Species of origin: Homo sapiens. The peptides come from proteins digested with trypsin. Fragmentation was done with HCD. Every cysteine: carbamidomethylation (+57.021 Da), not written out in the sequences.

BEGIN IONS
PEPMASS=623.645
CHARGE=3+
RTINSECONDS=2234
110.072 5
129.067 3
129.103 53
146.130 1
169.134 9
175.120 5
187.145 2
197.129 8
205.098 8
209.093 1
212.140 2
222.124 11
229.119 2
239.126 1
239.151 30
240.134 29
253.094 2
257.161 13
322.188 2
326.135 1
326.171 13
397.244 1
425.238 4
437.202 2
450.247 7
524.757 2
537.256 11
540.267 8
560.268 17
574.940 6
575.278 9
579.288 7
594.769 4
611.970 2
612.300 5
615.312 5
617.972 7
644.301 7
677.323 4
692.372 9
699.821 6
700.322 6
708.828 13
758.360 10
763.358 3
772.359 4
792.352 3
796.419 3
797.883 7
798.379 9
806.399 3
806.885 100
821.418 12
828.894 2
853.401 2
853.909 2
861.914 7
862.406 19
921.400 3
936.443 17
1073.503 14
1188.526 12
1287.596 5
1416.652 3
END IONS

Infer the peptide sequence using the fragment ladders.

The uncharged mass of the precursor at m/z 623.645 (3+) is 1867.913 Da.

y series, C-terminal end first, starting from the mass of water plus a proton (19.018):
y1 175.120: +156.102 = R
y2 322.188: +147.068 = F
y3 450.247: +128.059 = Q
y4 579.288: +129.041 = E
y5 692.372: +113.084 = L/I
y6 821.418: +129.046 = tentatively E
y7 936.443: +115.025 = D
y8 1073.503: +137.060 = H
y9 1188.526: +115.023 = D
y10 1287.596: +99.070 = V
y11 1416.652: +129.056 = E
Gap from the last y ion to MH+: 452.27 = a stretch that the mass alone does not identify

b series, N-terminal residue first, counted from a proton (1.007):
b2 257.161: +256.154 = a gap that could be K + Q
b? 796.419: +539.258 = a stretch that the mass alone does not identify

The complement of y 1416.652 lies 196.11 from b 257.161: a gap that could be P + V

From these steps alone: [gap 256.154][gap 196.11]EVDHD[gap 129.046]LEQFR. Each L may be isoleucine.

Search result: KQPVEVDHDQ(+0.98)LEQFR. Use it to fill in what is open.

Gap 256.154 -> KQ (256.154)
Gap 196.11 -> PV (196.121)
Gap 129.046 -> Q(+0.98) (129.043)
Whole peptide: calculated 1867.906 Da, measured 1867.913.

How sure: 0.99
Peak labels:
806.885  y13 2+
239.151  b2-H2O
240.134  b2-NH3
862.406  y14-NH3 2+
936.443  y7
1073.503  y8
257.161  b2
326.171  int(PVE)
708.828  y11 2+
821.418  y6
1188.526  y9
537.256  y8 2+
758.360  y12 2+
169.134  int(PV-CO)
692.372  y5
798.379  y13-NH3 2+
540.267  int(PVEVD)
197.129  int(PV)
644.301  y10 2+
797.883  y13-H2O 2+
861.914  y14-H2O 2+
579.288  y4
617.972  p-NH3 3+
450.247  y3
700.322  y11-H2O 2+ isotope
699.821  y11-H2O 2+
110.072  H immonium
1287.596  y10
175.120  y1
425.238  int(PVEV)
594.769  y9 2+
677.323  int(PVEVDH)
1416.652  y11
796.419  b7
524.757  b9 2+
229.119  int(VE)
322.188  y2
253.094  int(DH)